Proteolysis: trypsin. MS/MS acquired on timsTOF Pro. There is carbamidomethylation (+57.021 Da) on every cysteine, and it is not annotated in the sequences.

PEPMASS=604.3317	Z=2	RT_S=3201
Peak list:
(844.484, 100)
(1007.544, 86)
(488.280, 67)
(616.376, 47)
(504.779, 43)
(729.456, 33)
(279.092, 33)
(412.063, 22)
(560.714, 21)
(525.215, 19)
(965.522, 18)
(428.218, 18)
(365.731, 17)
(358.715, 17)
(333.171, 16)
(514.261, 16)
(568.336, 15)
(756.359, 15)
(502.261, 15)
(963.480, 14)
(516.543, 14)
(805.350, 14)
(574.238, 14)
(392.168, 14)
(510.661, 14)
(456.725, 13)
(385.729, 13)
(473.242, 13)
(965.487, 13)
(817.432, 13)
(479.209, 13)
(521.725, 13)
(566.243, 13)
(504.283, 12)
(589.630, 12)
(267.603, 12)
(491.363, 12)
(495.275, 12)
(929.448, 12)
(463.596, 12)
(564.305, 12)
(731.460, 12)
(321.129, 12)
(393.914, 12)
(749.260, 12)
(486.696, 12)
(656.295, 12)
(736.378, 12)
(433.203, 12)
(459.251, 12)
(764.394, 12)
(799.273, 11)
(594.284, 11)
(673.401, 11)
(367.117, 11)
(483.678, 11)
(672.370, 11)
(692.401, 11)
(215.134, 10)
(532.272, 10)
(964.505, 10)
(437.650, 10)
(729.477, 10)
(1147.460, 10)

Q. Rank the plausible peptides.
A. SIYDIKPFPK
Reliability: 99%

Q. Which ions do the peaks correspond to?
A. b4 479.209, y4 488.280, y8-H2O^2 495.275, y8^2 504.283, y5 616.376, y6 729.456, b7 817.432, y7 844.484, b8 964.505, y8 1007.544

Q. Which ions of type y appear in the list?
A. y4, y5, y6, y7 and y8.